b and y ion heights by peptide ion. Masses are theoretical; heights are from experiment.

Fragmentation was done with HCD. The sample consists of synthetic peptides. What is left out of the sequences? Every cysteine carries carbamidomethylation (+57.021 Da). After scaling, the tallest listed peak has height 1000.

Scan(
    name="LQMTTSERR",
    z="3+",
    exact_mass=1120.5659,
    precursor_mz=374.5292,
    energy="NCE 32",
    mz_values=np.array([166.114, 175.119, 230.635, 242.150, 274.151, 324.675, 331.220, 373.190, 375.199, 440.719, 460.263, 474.234, 504.748, 547.295, 575.286, 648.342, 749.390]),
    intensity_values=np.array([280, 640, 20, 140, 60, 150, 180, 20, 440, 1000, 20, 110, 470, 70, 50, 80, 80]),
    annotation=["y2²⁺", "y1", "y3²⁺", "b2", "y4²⁺", "y5²⁺", "y2", "b3", "y6²⁺", "y7²⁺", "y3", "b8²⁺", "y8²⁺", "y4", "b5", "y5", "y6"]
)

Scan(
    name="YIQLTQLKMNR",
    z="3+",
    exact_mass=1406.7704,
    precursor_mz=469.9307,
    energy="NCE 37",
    mz_values=np.array([175.119, 277.155, 289.162, 331.194, 395.224, 405.213, 420.202, 445.747, 502.289, 548.297, 566.319, 622.861, 661.381, 789.440, 890.488, 1003.572]),
    intensity_values=np.array([250, 100, 200, 20, 60, 20, 610, 330, 130, 970, 90, 10, 840, 520, 1000, 270]),
    annotation=["y1", "b2", "y2", "y5²⁺", "y6²⁺", "b3", "y3", "y7²⁺", "y8²⁺", "y4", "y9²⁺", "y10²⁺", "y5", "y6", "y7", "y8"]
)

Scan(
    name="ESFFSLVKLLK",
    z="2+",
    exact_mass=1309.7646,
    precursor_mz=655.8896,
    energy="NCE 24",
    mz_values=np.array([147.113, 217.082, 260.197, 364.150, 373.281, 474.318, 501.376, 547.852, 591.368, 600.444, 713.528, 800.560, 947.629, 1051.582, 1094.697, 1164.666]),
    intensity_values=np.array([500, 250, 250, 250, 125, 250, 250, 750, 375, 375, 250, 1000, 750, 250, 250, 375]),
    annotation=["y1", "b2", "y2", "b3", "y3", "y8²⁺", "y4", "y9²⁺", "y10²⁺", "y5", "y6", "y7", "y8", "b9", "y9", "b10"]
)

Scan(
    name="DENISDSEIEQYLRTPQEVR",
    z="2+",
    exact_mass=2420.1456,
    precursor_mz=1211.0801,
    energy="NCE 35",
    mz_values=np.array([175.119, 245.077, 274.187, 359.120, 403.230, 472.204, 559.236, 628.341, 645.352, 709.873, 729.389, 761.295, 766.415, 830.936, 874.452, 890.337, 931.966, 975.482, 1032.024, 1089.045, 1153.567]),
    intensity_values=np.array([330, 100, 480, 230, 30, 70, 20, 200, 220, 30, 140, 20, 160, 30, 1000, 20, 40, 20, 20, 100, 270]),
    annotation=["y1", "b2", "y2", "b3", "y3", "b4", "b5", "y5", "y10²⁺", "y11²⁺", "y6", "b7", "y12²⁺", "y13²⁺", "y14²⁺", "b8", "y15²⁺", "y16²⁺", "y17²⁺", "y18²⁺", "y19²⁺"]
)

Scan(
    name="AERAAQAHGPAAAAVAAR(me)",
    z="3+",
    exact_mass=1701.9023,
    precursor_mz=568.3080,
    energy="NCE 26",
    mz_values=np.array([189.135, 331.209, 406.243, 418.212, 430.277, 434.754, 446.723, 495.249, 501.314, 503.283, 530.768, 538.802, 566.286, 572.352, 601.805, 627.321, 637.323, 643.389, 673.868, 686.858, 698.358, 714.426, 722.376, 757.895, 811.478, 835.417, 868.500, 892.438]),
    intensity_values=np.array([90, 70, 320, 660, 110, 180, 1000, 20, 230, 180, 410, 30, 410, 360, 260, 70, 220, 270, 60, 80, 370, 130, 100, 30, 630, 330, 720, 190]),
    annotation=["y1", "y3", "y9²⁺", "b8²⁺", "y4", "y10²⁺", "b9²⁺", "b10²⁺", "y5", "y11²⁺", "b11²⁺", "y12²⁺", "b12²⁺", "y6", "b13²⁺", "b6", "b14²⁺", "y7", "y15²⁺", "b15²⁺", "b7", "y8", "b16²⁺", "b17²⁺", "y9", "b8", "y10", "b9"]
)